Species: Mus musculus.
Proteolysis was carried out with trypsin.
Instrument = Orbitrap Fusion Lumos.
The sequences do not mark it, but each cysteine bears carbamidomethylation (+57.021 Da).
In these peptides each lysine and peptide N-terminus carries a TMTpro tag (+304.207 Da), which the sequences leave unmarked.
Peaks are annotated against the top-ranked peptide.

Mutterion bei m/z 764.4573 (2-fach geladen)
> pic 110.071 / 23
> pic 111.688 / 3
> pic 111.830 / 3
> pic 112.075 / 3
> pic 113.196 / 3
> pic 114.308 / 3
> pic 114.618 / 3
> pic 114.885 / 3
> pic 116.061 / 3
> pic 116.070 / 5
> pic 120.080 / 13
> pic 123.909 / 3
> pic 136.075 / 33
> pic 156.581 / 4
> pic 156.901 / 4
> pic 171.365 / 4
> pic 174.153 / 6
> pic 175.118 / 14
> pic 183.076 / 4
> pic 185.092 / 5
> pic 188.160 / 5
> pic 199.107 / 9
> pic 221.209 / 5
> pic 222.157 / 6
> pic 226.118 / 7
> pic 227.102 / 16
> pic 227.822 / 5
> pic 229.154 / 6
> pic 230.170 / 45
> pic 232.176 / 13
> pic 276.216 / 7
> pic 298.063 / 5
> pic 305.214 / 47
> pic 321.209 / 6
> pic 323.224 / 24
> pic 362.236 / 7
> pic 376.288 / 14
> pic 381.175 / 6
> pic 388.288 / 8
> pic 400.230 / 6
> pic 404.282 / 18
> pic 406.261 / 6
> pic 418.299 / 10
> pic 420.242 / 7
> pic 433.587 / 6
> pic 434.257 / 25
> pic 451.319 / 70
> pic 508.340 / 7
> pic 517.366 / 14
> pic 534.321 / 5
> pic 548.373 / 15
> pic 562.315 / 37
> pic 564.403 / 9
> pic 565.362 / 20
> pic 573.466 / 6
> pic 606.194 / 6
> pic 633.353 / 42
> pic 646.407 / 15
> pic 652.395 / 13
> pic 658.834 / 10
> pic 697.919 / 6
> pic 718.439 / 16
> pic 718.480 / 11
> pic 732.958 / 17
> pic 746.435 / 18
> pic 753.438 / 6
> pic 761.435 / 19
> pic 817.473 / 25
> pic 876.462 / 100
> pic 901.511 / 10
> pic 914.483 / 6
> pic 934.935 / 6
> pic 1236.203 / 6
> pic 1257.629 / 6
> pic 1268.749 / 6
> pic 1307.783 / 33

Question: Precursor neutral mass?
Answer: 1526.900 Da, the result of (m/z minus 1.00728) times 2.

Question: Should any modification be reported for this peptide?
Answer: Yes. To be listed: oxidation on M6.

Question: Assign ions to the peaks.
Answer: 451.319 (y1); 564.403 (y2); 434.257 (b1); 562.315 (b2); 633.353 (b3); 746.435 (b4); 817.473 (b5); 718.480 (y4-CH4SO); 406.261 (a1); 534.321 (a2); 718.439 (a4); 305.214 (intact tag)

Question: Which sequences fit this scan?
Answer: EQAIAM(ox)LK (near certain)
Another precursor seems to contribute: VLEDDPEATYTTSGGK (3+, m/z 764.40): 508.340 (y2); 517.366 (b2); 565.362 (y3); 646.407 (b3); 652.395 (y4); 753.438 (y5); 761.435 (b4); 876.462 (b5)